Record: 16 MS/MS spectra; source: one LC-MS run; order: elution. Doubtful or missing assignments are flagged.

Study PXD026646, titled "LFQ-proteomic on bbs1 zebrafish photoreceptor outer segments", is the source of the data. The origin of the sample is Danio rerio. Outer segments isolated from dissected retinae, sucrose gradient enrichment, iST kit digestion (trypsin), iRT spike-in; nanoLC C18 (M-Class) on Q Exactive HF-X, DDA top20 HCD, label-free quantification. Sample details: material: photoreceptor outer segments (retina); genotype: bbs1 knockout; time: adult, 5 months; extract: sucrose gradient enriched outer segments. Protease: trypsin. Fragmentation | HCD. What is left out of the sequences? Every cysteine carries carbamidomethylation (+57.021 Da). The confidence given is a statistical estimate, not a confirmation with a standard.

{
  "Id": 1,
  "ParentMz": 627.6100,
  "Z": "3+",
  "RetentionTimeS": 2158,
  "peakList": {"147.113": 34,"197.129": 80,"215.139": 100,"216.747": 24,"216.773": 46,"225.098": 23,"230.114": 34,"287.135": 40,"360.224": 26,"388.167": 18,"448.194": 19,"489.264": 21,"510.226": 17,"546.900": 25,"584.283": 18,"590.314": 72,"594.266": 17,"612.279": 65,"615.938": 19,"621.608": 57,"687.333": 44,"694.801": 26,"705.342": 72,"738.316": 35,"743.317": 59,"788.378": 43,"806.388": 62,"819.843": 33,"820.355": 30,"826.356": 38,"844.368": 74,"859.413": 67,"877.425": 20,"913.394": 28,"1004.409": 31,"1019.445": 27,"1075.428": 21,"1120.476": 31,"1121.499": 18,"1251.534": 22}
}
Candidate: none found

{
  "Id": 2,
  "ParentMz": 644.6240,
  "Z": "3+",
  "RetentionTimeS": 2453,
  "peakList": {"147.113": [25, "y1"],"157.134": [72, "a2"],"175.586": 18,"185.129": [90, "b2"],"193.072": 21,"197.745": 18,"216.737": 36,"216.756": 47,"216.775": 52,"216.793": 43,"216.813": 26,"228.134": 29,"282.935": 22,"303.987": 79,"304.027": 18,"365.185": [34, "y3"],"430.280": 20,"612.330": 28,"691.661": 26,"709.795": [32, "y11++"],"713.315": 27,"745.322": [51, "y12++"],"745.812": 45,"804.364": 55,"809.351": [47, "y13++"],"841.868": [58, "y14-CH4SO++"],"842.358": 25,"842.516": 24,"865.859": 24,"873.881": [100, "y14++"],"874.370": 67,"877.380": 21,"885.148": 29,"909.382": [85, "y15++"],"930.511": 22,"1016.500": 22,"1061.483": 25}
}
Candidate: LAEQAERYDEM[Oxidation]VDSMK at M+1 (prob. 0.85) or none of these (prob. 0.15)
PTMs: oxidation on M11; From protein: 14-3-3 protein epsilon (ywhae1, Q7ZW20); Residues whose order the peaks leave open: E6-D13, S14-M15

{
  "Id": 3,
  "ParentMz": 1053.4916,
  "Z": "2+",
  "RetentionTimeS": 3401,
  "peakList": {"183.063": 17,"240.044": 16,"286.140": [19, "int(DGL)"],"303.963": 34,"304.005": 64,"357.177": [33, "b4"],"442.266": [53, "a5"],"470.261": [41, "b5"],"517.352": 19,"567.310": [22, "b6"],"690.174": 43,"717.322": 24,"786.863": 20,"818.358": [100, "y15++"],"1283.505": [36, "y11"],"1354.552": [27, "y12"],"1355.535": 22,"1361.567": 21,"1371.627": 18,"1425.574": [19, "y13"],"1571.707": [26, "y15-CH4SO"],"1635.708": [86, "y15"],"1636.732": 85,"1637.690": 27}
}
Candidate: LADGLPLAASM[Oxidation]QEDEQGSEK at M+1 (prob. 0.90)
PTMs: oxidation on M11; From protein: Sec22bb protein (sec22bb, A7MCK9); Residues whose order the peaks leave open: L1-G4, S10-K20

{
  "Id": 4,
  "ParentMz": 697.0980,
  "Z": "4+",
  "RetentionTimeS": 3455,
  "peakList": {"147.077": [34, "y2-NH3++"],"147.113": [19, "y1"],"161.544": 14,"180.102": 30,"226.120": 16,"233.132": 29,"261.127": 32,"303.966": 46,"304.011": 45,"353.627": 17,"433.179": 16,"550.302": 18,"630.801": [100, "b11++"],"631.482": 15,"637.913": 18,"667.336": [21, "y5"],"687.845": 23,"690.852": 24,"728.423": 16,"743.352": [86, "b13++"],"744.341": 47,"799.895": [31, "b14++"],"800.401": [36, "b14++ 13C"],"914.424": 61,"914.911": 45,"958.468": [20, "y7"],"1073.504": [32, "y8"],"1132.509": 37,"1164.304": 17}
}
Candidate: HQSELRPGEPEPQILDYQTQQYK at M+1 (prob. 0.90)
PTMs: none; From protein: Acyl-coenzyme A oxidase (acox1, F1R071); Residues whose order the peaks leave open: H1-E11, P12-Q13, Y17-Q18, T19-Y22

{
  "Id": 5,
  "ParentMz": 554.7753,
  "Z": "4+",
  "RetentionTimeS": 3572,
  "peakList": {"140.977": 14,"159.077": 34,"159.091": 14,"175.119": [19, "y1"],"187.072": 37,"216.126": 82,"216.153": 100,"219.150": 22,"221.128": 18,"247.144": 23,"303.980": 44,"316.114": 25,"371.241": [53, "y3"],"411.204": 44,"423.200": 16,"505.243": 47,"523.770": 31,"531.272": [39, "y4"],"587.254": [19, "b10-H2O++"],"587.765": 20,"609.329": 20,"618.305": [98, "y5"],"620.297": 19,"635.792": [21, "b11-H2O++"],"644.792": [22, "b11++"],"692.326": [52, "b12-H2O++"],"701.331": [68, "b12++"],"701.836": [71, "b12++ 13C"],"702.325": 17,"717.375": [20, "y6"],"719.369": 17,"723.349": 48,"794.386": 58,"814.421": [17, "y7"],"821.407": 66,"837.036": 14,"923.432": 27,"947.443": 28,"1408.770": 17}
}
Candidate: EAENHCILHSPIPVSCPVR at M+1 (prob. 0.90)
PTMs: only the fixed ones; From protein: Palmitoyl-protein thioesterase ABHD10, mitochondrial (abhd10a, A0A8M2BCX5); Residues whose order the peaks leave open: E1-P11, P17-V18

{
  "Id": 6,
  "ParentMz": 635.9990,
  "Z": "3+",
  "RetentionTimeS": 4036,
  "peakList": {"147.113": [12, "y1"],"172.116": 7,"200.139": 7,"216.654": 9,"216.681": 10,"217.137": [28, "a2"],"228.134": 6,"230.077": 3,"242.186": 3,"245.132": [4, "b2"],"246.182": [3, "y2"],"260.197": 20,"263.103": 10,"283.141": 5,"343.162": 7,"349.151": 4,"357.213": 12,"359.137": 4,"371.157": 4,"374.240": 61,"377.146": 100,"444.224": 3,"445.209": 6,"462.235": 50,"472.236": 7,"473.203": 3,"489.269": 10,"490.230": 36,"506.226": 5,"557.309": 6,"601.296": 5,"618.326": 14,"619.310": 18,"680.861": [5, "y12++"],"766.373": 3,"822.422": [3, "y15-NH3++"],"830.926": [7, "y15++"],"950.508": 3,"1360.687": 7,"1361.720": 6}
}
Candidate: MIDGKPEYNNGLDVLVK at M+1 (prob. 0.65) or none of these (prob. 0.35)

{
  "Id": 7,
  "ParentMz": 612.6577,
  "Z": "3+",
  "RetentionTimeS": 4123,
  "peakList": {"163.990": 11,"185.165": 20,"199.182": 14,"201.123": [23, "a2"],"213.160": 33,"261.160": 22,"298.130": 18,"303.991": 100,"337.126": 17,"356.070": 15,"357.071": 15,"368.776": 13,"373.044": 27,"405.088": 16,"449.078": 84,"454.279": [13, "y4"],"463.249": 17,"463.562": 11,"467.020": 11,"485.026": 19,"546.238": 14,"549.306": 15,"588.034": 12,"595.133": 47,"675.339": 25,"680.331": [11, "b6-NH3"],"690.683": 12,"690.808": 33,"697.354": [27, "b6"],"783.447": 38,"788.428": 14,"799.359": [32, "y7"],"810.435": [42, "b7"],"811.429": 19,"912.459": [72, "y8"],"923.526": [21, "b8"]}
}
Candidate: DLKPENILLDDDGHIK at M+1 (prob. 0.90)
PTMs: none; From protein: Ribosomal protein S6 kinase (rps6ka3a, A0A0R4ID09); Residues whose order the peaks leave open: D1-N6, G13-K16

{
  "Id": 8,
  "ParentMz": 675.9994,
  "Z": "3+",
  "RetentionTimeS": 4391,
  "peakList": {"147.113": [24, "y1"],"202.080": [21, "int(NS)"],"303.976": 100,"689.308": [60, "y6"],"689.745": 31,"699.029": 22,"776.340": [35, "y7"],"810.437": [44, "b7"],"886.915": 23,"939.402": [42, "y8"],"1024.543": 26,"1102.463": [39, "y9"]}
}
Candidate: DLKPENLLYYSPDENSK at M+1 (prob. 0.90)
PTMs: none; From protein: Calcium/calmodulin-dependent protein kinase IGb isoform X1 (camk1gb, A0A8M9PSZ5); Residues whose order the peaks leave open: D1-L7, P12-S16

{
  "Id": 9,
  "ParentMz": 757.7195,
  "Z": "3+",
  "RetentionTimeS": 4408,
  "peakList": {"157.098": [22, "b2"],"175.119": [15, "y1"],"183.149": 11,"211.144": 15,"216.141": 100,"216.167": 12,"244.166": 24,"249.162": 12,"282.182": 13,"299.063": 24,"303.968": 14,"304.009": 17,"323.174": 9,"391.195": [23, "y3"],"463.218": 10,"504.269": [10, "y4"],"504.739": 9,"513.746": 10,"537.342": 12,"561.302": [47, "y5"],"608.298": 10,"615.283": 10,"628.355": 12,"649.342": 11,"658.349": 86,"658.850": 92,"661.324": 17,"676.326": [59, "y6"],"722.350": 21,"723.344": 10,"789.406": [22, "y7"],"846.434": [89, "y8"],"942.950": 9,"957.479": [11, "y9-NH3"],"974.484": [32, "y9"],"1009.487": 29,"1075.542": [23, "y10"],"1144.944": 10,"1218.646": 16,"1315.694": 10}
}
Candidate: GVVPLPGTN[Deamidated]GETATQGLDGLSER at M+2 (prob. 0.85) or none of these (prob. 0.15)
PTMs: deamidation on N9; From protein: Fructose-bisphosphate aldolase C-A (aldoca, Q4KMC8); Residues whose order the peaks leave open: G1-V2, V3-A13, S21-E22

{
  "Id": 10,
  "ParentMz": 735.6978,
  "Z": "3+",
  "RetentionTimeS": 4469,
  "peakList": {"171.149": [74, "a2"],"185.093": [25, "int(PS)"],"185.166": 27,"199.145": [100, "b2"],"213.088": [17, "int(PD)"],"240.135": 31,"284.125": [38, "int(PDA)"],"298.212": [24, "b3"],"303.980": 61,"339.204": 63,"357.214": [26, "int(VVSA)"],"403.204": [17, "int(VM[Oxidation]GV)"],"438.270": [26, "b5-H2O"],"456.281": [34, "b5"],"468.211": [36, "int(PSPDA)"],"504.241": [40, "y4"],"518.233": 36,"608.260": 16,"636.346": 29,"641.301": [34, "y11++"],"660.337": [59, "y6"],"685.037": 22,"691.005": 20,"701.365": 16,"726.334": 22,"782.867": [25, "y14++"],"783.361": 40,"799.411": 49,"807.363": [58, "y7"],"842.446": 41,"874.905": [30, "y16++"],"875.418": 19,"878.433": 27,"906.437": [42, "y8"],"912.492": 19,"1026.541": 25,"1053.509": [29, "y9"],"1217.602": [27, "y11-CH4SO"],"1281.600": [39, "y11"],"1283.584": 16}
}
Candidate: VVVSAPSPDAPMFVM[Oxidation]GVNQDK at M+1 (prob. 0.99)
PTMs: oxidation on M15; From protein: Glyceraldehyde-3-phosphate dehydrogenase 2 (gapdh-2, Q5MJ86); Residues whose order the peaks leave open: S4-A5, P6-S7, P8-A10, P11-M12, G16-V17, N18-K21

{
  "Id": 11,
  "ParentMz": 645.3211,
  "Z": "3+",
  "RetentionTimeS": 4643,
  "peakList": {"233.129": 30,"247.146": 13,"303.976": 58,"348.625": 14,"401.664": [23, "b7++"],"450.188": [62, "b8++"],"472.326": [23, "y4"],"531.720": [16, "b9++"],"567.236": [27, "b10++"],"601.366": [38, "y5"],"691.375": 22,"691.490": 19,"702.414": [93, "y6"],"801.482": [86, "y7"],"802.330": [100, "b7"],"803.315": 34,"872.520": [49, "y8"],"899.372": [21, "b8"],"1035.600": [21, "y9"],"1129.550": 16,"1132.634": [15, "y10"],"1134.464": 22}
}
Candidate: RPSAN[Deamidated]CDPYAVTEALIR (prob. 0.80) or none of these (prob. 0.20)

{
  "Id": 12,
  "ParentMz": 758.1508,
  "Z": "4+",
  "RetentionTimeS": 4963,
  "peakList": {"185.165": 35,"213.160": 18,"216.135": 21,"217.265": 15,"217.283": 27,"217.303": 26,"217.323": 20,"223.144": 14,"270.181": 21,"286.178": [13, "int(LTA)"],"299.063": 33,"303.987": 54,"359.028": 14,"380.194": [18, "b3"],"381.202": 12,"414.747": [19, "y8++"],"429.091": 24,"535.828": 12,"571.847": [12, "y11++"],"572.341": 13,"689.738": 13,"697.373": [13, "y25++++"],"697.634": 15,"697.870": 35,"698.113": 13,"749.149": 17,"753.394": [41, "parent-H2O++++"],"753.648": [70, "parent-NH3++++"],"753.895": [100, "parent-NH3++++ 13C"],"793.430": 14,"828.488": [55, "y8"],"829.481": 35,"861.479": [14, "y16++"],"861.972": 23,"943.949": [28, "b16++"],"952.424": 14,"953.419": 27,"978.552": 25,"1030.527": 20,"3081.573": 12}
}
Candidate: ELHEQLMAQQVHVDLDVSKPDLTAALK at M+1 (prob. 0.60) or none of these (prob. 0.40)

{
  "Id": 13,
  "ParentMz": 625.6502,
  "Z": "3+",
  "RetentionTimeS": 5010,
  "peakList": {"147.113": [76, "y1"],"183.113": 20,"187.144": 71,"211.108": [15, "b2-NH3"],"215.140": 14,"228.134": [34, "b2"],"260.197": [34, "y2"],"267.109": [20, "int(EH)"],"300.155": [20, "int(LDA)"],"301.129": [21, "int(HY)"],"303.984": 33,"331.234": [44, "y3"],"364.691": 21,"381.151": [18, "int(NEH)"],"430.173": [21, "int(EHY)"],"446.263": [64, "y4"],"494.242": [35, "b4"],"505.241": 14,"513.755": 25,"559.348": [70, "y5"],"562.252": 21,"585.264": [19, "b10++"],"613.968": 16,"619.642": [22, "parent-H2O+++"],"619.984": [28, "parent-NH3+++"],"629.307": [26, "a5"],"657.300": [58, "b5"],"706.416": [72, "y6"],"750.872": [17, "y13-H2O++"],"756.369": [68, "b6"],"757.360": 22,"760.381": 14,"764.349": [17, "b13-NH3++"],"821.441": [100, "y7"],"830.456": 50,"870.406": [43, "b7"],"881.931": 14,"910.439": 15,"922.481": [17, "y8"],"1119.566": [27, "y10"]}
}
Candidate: LNEHYVNT[Dehydrated]TDFLDAIK (prob. 0.85) or LNEHYVNTT[Dehydrated]DFLDAIK (prob. 0.05)
PTMs: dehydration on T8; Precursor error: +4.1 ppm; From protein: Isocitrate dehydrogenase [NADP] (idh2, Q7ZUP6); Residues whose order the peaks leave open: L1-N2, E3-H4

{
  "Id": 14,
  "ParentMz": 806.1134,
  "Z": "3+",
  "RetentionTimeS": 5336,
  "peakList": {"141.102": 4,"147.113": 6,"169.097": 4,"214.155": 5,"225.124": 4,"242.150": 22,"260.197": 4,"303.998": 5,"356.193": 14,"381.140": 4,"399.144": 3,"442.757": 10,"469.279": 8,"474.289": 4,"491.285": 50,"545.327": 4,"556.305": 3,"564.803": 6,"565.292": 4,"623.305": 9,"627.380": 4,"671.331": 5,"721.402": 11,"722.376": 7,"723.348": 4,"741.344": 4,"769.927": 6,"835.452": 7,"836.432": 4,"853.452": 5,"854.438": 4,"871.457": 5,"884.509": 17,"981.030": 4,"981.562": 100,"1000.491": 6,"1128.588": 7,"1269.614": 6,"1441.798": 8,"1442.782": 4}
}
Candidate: none found

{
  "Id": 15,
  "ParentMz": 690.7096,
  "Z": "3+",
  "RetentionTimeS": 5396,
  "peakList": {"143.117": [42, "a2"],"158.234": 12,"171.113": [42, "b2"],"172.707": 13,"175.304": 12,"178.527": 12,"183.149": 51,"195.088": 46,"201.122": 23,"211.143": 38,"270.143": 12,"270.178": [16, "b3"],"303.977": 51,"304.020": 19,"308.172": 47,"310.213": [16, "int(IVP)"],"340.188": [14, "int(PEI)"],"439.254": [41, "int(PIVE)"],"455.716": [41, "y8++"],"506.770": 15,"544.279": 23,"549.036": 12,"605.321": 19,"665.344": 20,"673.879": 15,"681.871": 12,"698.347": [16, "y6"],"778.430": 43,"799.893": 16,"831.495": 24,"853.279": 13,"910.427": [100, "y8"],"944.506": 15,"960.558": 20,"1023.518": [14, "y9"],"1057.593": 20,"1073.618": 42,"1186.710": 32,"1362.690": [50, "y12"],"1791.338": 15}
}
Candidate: GIVPIVEPEILPDGEHDLK (prob. 0.90)
PTMs: none; Precursor error: +1.2 ppm; From protein: Fructose-bisphosphate aldolase C-B (aldocb, Q8JH70); Residues whose order the peaks leave open: G1-I2, P4-E7, P8-I10, P12-D13, G14-K19

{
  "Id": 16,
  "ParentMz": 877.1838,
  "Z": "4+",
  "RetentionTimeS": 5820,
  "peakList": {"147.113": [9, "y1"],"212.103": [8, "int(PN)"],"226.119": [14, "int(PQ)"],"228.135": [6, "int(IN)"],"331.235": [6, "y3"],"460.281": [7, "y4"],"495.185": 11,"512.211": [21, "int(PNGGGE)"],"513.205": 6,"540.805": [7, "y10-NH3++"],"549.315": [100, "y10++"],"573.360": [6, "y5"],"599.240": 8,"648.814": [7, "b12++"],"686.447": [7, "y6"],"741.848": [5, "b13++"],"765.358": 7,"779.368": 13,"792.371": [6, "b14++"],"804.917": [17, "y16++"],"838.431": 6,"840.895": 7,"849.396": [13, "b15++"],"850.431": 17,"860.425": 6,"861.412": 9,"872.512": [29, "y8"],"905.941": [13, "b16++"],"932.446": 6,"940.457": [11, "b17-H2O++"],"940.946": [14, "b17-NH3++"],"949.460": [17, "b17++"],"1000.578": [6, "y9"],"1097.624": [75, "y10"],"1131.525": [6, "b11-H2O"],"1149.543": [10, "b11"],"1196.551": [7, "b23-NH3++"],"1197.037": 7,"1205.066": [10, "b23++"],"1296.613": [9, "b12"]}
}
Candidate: FN[Deamidated]GGGHINHTIFWTNLSPNGGGEPQGELLEAIK (prob. 0.75) or FNGGGHIN[Deamidated]HTIFWTNLSPNGGGEPQGELLEAIK (prob. 0.05) or none of these (prob. 0.20)